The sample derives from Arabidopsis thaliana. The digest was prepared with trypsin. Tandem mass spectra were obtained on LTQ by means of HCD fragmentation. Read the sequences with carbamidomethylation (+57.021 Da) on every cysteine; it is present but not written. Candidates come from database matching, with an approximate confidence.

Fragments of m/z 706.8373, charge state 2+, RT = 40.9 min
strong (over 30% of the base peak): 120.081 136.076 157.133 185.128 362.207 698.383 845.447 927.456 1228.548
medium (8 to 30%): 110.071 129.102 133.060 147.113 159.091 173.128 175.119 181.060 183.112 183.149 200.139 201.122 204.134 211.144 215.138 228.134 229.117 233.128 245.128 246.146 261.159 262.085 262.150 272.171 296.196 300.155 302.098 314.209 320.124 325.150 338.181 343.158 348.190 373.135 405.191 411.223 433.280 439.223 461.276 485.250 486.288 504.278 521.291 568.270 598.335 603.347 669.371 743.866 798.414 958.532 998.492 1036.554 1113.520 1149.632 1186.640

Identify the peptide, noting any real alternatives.
ALDDAEEAIFYR (very strong, 99%)

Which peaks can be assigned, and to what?
120.081 Imm-F, 136.076 Imm-Y, 157.133 a2, 175.119 y1, 185.128 b2, 201.122 internal LD-CO, 229.117 internal LD, 261.159 internal IF, 300.155 b3, 302.098 internal DDA, 338.181 y2, 485.250 y3, 598.335 y4, 669.371 y5, 798.414 y6, 927.456 y7, 998.492 y8, 1113.520 y9, 1228.548 y10
Probably co-isolated: QVDLLNQVEISR, charge 2, m/z 707.39; its peaks: 228.134 b2, 262.150 y2, 504.278 y4, 603.347 y5, 845.447 y7, 958.532 y8, 1186.640 y10